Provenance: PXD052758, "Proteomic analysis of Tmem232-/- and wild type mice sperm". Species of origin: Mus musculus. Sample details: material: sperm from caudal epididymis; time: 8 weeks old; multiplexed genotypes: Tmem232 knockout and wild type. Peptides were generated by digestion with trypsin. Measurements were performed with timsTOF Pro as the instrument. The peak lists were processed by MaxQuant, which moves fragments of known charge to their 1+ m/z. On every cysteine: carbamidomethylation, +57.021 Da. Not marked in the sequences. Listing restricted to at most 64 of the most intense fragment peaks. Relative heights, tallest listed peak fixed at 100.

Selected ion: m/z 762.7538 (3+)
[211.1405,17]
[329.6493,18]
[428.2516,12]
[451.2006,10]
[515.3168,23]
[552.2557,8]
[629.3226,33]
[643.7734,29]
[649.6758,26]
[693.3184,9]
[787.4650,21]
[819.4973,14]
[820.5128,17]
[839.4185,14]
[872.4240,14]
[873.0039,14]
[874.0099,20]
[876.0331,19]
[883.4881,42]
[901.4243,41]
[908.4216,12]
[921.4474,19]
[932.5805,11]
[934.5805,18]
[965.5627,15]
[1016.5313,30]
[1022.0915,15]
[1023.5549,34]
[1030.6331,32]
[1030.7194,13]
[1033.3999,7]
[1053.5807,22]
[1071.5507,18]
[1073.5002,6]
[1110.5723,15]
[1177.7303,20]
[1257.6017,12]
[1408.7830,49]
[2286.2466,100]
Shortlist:
1. DKDAIYGHPLFPLLALVFEK: 60%
Observed mass: 2285.240 Da
Ion assignments: 819.4973 (y7), 932.5805 (y8 +L), 515.3168 (y9++ +P), 1110.5723 (b10), 1257.6017 (b11 +F), 629.3226 (b11++), 2286.2466 (p)